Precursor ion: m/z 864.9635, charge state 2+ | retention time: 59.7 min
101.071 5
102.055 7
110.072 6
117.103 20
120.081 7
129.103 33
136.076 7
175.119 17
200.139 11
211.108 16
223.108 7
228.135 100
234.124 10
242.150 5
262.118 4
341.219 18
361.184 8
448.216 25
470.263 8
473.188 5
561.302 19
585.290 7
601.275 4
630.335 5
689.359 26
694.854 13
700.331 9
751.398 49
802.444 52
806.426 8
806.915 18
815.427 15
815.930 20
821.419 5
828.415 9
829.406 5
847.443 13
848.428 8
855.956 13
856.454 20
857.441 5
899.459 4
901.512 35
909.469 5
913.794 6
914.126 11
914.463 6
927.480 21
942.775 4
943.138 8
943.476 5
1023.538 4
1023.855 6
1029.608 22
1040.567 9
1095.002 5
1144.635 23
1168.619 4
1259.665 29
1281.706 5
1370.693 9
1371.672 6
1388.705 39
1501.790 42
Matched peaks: y1 +R = 175.119 | y3 +GE = 361.184 | y4 +S = 448.216 | y5 +I = 561.302 | y6 +Q = 689.359 | y7 +L = 802.444 | y8 +V = 901.512 | y9 +K = 1029.608 | y10 +D = 1144.635 | y11 +D = 1259.665 | y11++ = 630.335 | y12 +E = 1388.705 | y12++ = 694.854 | y13 +I = 1501.790 | y13++ = 751.398 | y14++ +Q = 815.427 | b2 +VQ = 228.135 | b3 +I = 341.219 | b4 +E = 470.263 | b5 +D = 585.290 | b7 +DK = 828.415 | b8 +V = 927.480 | b9 +L = 1040.567 | b10 +Q = 1168.619 | b11 +I = 1281.706 | y12-H2O = 1370.693 | y12-NH3 = 1371.672 | y14-H2O++ = 806.426 | y14-NH3++ = 806.915 | b2-NH3 = 211.108 | b8-H2O = 909.469 | b9-NH3 = 1023.538 | a2 = 200.139 | precursor-H2O++ = 855.956 | precursor-NH3++ = 856.454 | QI internal = 242.150 | IEDD internal = 473.188 | Q immonium = 101.071 | E immonium = 102.055 | y14++ M+1 = 815.930
Ranking:
#1 VQIEDDKVLQISGER, near certain
Mods: none
Theoretical neutral mass: 1727.9054 Da
Error: +4.1 ppm
Share of listed intensity explained: 79%
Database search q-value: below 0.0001
Order not shown by the fragments: G13-E14

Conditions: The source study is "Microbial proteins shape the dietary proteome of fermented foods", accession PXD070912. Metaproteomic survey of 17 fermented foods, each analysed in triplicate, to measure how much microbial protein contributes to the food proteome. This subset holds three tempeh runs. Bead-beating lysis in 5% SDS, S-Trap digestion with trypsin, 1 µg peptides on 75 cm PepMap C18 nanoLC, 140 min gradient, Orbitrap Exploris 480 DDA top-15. Recorded for this sample: material: tempeh; extract: SDS lysate, S-Trap tryptic peptides. The protease used was trypsin. Peptides were fragmented with HCD and the spectra were recorded on Orbitrap Exploris 480.